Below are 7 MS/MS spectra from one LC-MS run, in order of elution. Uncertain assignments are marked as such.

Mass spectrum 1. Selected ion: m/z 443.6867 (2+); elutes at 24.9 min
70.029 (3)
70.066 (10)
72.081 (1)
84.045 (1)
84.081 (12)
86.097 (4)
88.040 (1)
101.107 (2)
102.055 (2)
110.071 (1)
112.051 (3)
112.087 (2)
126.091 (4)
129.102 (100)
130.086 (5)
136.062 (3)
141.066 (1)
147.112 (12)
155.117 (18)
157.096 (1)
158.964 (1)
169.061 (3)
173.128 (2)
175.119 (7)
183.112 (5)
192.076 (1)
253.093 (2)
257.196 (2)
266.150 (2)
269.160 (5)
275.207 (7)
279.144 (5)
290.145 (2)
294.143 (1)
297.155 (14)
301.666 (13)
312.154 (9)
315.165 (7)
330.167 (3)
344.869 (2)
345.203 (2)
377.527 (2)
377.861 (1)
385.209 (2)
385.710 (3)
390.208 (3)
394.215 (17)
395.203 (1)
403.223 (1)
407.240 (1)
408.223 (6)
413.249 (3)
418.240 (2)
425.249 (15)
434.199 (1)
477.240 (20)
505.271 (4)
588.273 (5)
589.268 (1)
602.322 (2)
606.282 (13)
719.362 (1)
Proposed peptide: S[Phospho]LESSQR, probability 95%
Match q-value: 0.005 | Neutral mass: 885.359 Da
Assigned peaks:
70.029 (3) unassigned
70.066 (10) unassigned
72.081 (1) unassigned
84.045 (1) imm. E-H2O
84.081 (12) unassigned
86.097 (4) imm. L/I
88.040 (1) unassigned
101.107 (2) unassigned
102.055 (2) imm. E
110.071 (1) unassigned
112.051 (3) unassigned
112.087 (2) imm. R-NH3
126.091 (4) unassigned
129.102 (100) unassigned
130.086 (5) unassigned
136.062 (3) unassigned
141.066 (1) unassigned
147.112 (12) unassigned
155.117 (18) unassigned
157.096 (1) unassigned
158.964 (1) unassigned
169.061 (3) unassigned
173.128 (2) unassigned
175.119 (7) y1
183.112 (5) b2-H3PO4
192.076 (1) unassigned
253.093 (2) a2
257.196 (2) unassigned
266.150 (2) unassigned
269.160 (5) unassigned
275.207 (7) unassigned
279.144 (5) unassigned
290.145 (2) unassigned
294.143 (1) unassigned
297.155 (14) unassigned
301.666 (13) unassigned
312.154 (9) b3-H3PO4
315.165 (7) unassigned
330.167 (3) unassigned
344.869 (2) unassigned
345.203 (2) unassigned
377.527 (2) unassigned
377.861 (1) unassigned
385.209 (2) unassigned
385.710 (3) unassigned
390.208 (3) y3
394.215 (17) unassigned
395.203 (1) unassigned
403.223 (1) unassigned
407.240 (1) unassigned
408.223 (6) unassigned
413.249 (3) unassigned
418.240 (2) unassigned
425.249 (15) unassigned
434.199 (1) unassigned
477.240 (20) y4
505.271 (4) unassigned
588.273 (5) y5-H2O
589.268 (1) unassigned
602.322 (2) unassigned
606.282 (13) y5
719.362 (1) y6

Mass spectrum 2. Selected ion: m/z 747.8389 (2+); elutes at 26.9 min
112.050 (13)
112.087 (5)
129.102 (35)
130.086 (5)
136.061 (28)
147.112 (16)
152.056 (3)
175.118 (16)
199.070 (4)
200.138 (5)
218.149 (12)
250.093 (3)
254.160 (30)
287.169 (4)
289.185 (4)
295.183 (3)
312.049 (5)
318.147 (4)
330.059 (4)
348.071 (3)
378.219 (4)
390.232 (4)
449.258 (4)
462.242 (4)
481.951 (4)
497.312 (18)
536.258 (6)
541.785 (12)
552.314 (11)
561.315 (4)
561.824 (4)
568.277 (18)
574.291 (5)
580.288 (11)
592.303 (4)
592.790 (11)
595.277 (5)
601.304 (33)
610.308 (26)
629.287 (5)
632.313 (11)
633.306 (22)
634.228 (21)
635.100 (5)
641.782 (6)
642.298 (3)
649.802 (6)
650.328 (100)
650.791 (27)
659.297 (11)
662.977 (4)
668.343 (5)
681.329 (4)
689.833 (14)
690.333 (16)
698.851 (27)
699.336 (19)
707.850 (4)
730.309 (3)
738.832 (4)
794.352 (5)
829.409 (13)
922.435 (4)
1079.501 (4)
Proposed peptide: RPSASS[Phospho]PNNNTAAK, probability 65% or RPSAS[Phospho]SPNNNTAAK, probability 15% or RPS[Phospho]ASSPNNNTAAK, probability 5%
The fragments leave the site open.
Neutral mass: 1493.663 Da
Assigned peaks for the first candidate:
112.050 (13) unassigned
112.087 (5) imm. R-NH3
129.102 (35) y1-H2O
130.086 (5) y1-NH3
136.061 (28) unassigned
147.112 (16) y1
152.056 (3) unassigned
175.118 (16) unassigned
199.070 (4) unassigned
200.138 (5) y2-H2O
218.149 (12) y2
250.093 (3) unassigned
254.160 (30) b2
287.169 (4) unassigned
289.185 (4) y3
295.183 (3) unassigned
312.049 (5) unassigned
318.147 (4) unassigned
330.059 (4) unassigned
348.071 (3) unassigned
378.219 (4) unassigned
390.232 (4) y4
449.258 (4) unassigned
462.242 (4) unassigned
481.951 (4) unassigned
497.312 (18) unassigned
536.258 (6) unassigned
541.785 (12) unassigned
552.314 (11) unassigned
561.315 (4) unassigned
561.824 (4) unassigned
568.277 (18) b6-H3PO4
574.291 (5) unassigned
580.288 (11) unassigned
592.303 (4) unassigned
592.790 (11) unassigned
595.277 (5) unassigned
601.304 (33) unassigned
610.308 (26) unassigned
629.287 (5) unassigned
632.313 (11) unassigned
633.306 (22) unassigned
634.228 (21) unassigned
635.100 (5) unassigned
641.782 (6) unassigned
642.298 (3) unassigned
649.802 (6) unassigned
650.328 (100) unassigned
650.791 (27) unassigned
659.297 (11) unassigned
662.977 (4) unassigned
668.343 (5) unassigned
681.329 (4) unassigned
689.833 (14) unassigned
690.333 (16) unassigned
698.851 (27) parent-H3PO4++
699.336 (19) unassigned
707.850 (4) unassigned
730.309 (3) unassigned
738.832 (4) parent-H2O++
794.352 (5) unassigned
829.409 (13) y8
922.435 (4) unassigned
1079.501 (4) unassigned

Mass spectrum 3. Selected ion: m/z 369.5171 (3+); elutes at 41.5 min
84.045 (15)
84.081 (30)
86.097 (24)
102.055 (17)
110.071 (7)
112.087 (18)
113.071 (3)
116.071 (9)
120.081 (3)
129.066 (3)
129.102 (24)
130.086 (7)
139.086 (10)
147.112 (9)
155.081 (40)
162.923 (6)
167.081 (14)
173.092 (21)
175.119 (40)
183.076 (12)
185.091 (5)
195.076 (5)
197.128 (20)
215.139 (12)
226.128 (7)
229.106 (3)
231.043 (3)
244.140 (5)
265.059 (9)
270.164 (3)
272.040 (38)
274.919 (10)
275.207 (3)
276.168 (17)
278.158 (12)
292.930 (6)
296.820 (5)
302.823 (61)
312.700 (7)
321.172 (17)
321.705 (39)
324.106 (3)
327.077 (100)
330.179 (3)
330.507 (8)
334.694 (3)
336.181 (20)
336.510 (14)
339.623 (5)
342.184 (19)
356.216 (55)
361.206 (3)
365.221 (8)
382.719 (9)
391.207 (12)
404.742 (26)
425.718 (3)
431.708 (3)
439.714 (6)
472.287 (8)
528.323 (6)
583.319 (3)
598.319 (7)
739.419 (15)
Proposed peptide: no peptide assigned
Neutral mass: 1105.529 Da

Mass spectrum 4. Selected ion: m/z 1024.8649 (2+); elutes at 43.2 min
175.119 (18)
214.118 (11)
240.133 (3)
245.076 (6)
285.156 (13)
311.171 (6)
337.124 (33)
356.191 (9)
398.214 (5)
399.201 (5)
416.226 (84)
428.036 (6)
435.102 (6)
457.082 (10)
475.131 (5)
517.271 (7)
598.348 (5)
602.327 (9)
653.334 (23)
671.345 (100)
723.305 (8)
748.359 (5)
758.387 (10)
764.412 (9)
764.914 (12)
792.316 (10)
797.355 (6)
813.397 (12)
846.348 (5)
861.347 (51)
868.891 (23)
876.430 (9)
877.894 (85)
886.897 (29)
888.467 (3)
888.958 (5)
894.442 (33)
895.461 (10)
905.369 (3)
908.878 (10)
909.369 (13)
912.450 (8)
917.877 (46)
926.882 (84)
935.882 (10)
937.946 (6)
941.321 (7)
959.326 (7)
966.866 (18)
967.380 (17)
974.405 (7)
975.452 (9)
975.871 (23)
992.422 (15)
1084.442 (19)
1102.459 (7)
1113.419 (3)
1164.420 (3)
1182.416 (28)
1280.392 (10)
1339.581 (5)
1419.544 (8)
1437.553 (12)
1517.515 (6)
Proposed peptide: unidentified
Neutral mass: 2047.715 Da

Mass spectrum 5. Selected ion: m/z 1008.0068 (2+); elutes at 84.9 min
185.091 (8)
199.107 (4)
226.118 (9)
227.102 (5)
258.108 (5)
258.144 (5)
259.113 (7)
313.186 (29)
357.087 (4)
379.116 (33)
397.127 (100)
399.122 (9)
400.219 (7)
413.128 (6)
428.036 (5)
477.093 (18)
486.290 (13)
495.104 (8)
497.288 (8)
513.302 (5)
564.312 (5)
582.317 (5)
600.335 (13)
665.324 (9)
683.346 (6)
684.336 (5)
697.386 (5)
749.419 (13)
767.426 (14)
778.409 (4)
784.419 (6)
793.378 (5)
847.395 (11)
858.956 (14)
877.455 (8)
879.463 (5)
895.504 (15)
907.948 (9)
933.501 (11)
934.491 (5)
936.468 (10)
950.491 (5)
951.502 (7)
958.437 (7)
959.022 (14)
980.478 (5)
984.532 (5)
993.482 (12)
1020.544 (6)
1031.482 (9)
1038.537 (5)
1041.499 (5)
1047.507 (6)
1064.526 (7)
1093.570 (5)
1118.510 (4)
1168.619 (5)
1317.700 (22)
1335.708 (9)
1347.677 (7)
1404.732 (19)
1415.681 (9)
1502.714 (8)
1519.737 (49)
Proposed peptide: LSPSKSPSLSPSPPS[Phospho]PLEK, probability 95%
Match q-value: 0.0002 | Neutral mass: 2013.999 Da
Assigned peaks:
185.091 (8) unassigned
199.107 (4) unassigned
226.118 (9) unassigned
227.102 (5) unassigned
258.108 (5) unassigned
258.144 (5) y2-H2O
259.113 (7) unassigned
313.186 (29) PSK internal
357.087 (4) unassigned
379.116 (33) unassigned
397.127 (100) unassigned
399.122 (9) unassigned
400.219 (7) SPSK internal
413.128 (6) unassigned
428.036 (5) unassigned
477.093 (18) unassigned
486.290 (13) y4
495.104 (8) unassigned
497.288 (8) unassigned
513.302 (5) b5
564.312 (5) unassigned
582.317 (5) unassigned
600.335 (13) b6
665.324 (9) unassigned
683.346 (6) unassigned
684.336 (5) unassigned
697.386 (5) b7
749.419 (13) y7-H3PO4
767.426 (14) unassigned
778.409 (4) unassigned
784.419 (6) b8
793.378 (5) unassigned
847.395 (11) y7
858.956 (14) y17-H3PO4++
877.455 (8) unassigned
879.463 (5) unassigned
895.504 (15) unassigned
907.948 (9) y17++
933.501 (11) y9-H3PO4
934.491 (5) unassigned
936.468 (10) unassigned
950.491 (5) unassigned
951.502 (7) unassigned
958.437 (7) unassigned
959.022 (14) parent-H3PO4++
980.478 (5) unassigned
984.532 (5) b10
993.482 (12) unassigned
1020.544 (6) unassigned
1031.482 (9) y9
1038.537 (5) unassigned
1041.499 (5) unassigned
1047.507 (6) unassigned
1064.526 (7) unassigned
1093.570 (5) unassigned
1118.510 (4) y10
1168.619 (5) b12
1317.700 (22) y13-H3PO4
1335.708 (9) unassigned
1347.677 (7) unassigned
1404.732 (19) y14-H3PO4
1415.681 (9) y13
1502.714 (8) y14
1519.737 (49) unassigned

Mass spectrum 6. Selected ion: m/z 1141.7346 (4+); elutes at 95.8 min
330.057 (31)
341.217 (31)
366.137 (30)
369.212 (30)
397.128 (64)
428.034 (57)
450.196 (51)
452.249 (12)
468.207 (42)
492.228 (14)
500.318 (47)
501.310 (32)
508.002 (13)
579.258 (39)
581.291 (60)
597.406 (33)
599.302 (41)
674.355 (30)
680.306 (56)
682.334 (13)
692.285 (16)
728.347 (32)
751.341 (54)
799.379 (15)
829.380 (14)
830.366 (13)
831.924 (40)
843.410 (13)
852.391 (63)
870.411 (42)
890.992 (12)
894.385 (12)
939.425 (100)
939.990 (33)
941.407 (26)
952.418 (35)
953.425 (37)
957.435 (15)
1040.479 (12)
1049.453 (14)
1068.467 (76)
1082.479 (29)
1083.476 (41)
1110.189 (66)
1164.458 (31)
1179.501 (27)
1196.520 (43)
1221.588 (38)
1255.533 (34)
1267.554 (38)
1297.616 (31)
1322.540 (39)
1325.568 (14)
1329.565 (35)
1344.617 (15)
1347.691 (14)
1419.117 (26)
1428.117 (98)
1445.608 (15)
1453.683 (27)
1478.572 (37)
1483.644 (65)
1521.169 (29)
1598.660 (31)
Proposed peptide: not identified
Neutral mass: 4562.909 Da

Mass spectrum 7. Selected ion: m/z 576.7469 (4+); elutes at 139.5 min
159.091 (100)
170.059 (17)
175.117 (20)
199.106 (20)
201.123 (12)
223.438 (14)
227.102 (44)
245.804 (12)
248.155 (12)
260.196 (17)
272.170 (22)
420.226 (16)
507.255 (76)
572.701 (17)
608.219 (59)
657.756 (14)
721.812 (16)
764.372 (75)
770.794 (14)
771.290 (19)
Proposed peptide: not identified
Neutral mass: 2302.958 Da

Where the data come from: The study covers Macaca mulatta and Rattus norvegicus. The sample: material: dorsolateral prefrontal cortex; time: 25.3 years of age; age group: aged; extract: heat-stable fraction, TiO2 phosphopeptide enrichment. The protease used was trypsin. For these measurements the instrument was Q Exactive.